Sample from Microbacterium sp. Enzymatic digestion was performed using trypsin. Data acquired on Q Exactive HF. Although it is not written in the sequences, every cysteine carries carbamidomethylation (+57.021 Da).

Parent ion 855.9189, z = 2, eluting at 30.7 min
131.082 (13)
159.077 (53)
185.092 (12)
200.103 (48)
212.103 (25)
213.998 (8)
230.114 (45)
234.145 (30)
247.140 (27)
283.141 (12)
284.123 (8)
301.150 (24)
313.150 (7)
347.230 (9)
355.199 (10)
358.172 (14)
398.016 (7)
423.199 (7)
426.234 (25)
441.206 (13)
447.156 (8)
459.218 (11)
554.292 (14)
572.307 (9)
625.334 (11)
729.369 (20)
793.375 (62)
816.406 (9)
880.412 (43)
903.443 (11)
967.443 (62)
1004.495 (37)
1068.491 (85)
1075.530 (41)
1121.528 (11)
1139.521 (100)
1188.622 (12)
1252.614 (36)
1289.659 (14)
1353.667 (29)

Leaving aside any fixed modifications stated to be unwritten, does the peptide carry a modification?
Yes - oxidation on M13.

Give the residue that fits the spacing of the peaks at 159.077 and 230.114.
Spacing 71.037 -> alanine (A), residue mass 71.037.

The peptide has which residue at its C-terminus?
K, lysine.

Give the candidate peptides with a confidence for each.
SAAQTLATSSPSM[Oxidation]DISK 99%

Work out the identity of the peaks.
131.082 = a2, 159.077 = b2, 185.092 = internal SP, 200.103 = internal AQ, 212.103 = b3-H2O, 230.114 = b3, 234.145 = y2, 283.141 = internal AQT-H2O, 301.150 = internal AQT, 347.230 = y3, 358.172 = b4, 441.206 = b5-H2O, 447.156 = internal PSM[Oxidation]D, 459.218 = b5, 554.292 = b6-H2O, 572.307 = b6, 625.334 = b7-H2O, 793.375 = y7, 816.406 = y8-CH4SO, 880.412 = y8, 903.443 = y9-CH4SO, 967.443 = y9, 1004.495 = y10-CH4SO, 1068.491 = y10, 1075.530 = y11-CH4SO, 1121.528 = y11-H2O, 1139.521 = y11, 1188.622 = y12-CH4SO, 1252.614 = y12, 1289.659 = y13-CH4SO, 1353.667 = y13

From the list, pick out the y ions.
y2, y3, y7, y8, y9, y10, y11, y12 and y13.

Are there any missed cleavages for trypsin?
None present.

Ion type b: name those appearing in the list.
b2, b3, b4, b5 and b6.

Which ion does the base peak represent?
m/z 1139.521 is due to y11, that is, the last 11 residues (ATSSPSMDISK), charge 1+.